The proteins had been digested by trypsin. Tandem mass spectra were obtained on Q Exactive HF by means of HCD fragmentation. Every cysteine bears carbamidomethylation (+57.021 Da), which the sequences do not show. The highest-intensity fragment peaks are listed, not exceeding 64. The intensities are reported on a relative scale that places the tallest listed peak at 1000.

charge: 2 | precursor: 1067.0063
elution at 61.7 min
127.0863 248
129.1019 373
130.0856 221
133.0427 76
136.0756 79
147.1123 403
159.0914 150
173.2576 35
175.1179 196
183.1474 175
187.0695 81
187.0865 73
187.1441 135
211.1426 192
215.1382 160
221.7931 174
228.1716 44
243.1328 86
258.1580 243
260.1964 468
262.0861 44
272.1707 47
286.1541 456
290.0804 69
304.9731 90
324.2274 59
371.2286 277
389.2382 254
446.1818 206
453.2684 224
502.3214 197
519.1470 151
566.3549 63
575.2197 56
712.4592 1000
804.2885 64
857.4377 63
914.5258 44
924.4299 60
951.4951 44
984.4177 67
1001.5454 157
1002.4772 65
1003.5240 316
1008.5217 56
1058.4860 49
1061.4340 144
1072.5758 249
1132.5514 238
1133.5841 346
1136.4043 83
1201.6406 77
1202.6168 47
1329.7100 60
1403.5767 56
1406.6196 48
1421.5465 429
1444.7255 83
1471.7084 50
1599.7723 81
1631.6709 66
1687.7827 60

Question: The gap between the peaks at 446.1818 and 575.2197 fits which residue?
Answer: The spacing of 129.0379 matches glutamate (E), whose residue mass is 129.0426.

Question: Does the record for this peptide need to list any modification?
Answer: No, none to report.

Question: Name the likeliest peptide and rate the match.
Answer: VWCENDKEASSDPLLELK
Probability correct: 0.99

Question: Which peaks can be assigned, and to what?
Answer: 129.1019 = y1-H2O, 130.0856 = y1-NH3, 133.0427 = Imm-C(cam), 147.1123 = y1, 159.0914 = Imm-W, 183.1474 = PL-CO internal, 211.1426 = PL internal, 215.1382 = LE-CO internal, 243.1328 = LE internal, 258.1580 = a2, 260.1964 = y2, 262.0861 = CE-CO internal, 286.1541 = b2, 290.0804 = CE internal, 324.2274 = PLL internal, 371.2286 = y3-H2O, 389.2382 = y3, 446.1818 = b3, 453.2684 = PLLE internal, 502.3214 = y4, 519.1470 = CEND internal, 566.3549 = PLLEL internal, 575.2197 = b4, 712.4592 = y6, 804.2885 = b6, 914.5258 = y8, 924.4299 = y16++, 1001.5454 = y9, 1058.4860 = p-NH3++, 1061.4340 = b8, 1072.5758 = y10, 1201.6406 = y11, 1329.7100 = y12, 1403.5767 = b12-H2O, 1421.5465 = b12, 1444.7255 = y13, 1631.6709 = b14